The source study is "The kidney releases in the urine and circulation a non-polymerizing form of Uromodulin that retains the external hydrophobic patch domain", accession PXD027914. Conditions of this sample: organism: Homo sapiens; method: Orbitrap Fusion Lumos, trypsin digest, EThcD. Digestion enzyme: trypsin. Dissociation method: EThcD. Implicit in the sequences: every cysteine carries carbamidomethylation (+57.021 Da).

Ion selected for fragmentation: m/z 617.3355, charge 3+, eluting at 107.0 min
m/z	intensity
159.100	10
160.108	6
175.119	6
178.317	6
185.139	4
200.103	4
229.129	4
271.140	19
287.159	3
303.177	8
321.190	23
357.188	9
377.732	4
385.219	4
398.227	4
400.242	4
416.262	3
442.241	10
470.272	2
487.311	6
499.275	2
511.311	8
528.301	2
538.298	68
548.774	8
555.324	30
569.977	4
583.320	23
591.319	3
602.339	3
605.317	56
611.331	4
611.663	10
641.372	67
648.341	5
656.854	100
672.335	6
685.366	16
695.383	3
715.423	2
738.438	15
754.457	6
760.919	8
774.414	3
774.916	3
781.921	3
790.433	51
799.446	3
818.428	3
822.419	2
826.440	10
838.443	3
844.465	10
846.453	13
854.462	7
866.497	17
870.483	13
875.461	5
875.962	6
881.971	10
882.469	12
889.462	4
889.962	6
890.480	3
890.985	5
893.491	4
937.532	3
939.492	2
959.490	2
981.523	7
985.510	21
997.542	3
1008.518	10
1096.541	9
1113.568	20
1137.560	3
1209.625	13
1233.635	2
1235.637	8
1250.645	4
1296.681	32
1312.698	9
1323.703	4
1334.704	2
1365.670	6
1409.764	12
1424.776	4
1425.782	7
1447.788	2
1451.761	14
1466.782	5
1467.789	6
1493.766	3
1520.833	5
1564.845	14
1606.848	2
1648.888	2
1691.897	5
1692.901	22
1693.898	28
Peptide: AAQPGIFPADQLPQLQR, very strong
Modified residues: none; Calculated mass: 1848.9846 Da; Error: +0.0 ppm; Explained intensity: 76%; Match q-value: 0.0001; Precursor neutral mass: 1848.985 Da; Order not shown by the fragments: none
Fragment assignments:
mz,ion
656.854,y11++
538.298,b6
641.372,y5
790.433,y14++
1296.681,z11
555.324,c6
1693.898,c16 M+1
583.320,y10++
321.190,y5++
1692.901,c16
985.510,c10
1113.568,c11
271.140,b3
866.497,z7
685.366,b7
738.438,z6
1564.845,c15
1451.761,c14
846.453,z15++
870.483,c9
1209.625,b12
882.469,z16++ M+1
1409.764,z12
442.241,c5
611.663,parent-NH3+++
159.100,z1
881.971,z16++
1312.698,y11
1096.541,b11
303.177,y2
854.462,y15++
981.523,z8
1425.782,y12
754.457,y6
160.108,c2
175.119,y1
1467.789,z13+H
1691.897,z15
648.341,y11-NH3++
1466.782,z13
400.242,z3
1323.703,c13
611.331,parent-H2O+++
377.732,y6++
385.219,c4
200.103,int. AQ
569.977,y15+++
416.262,y3
799.446,c8
287.159,z2
997.542,y8
781.921,y14-NH3++
499.275,y8++
528.301,z4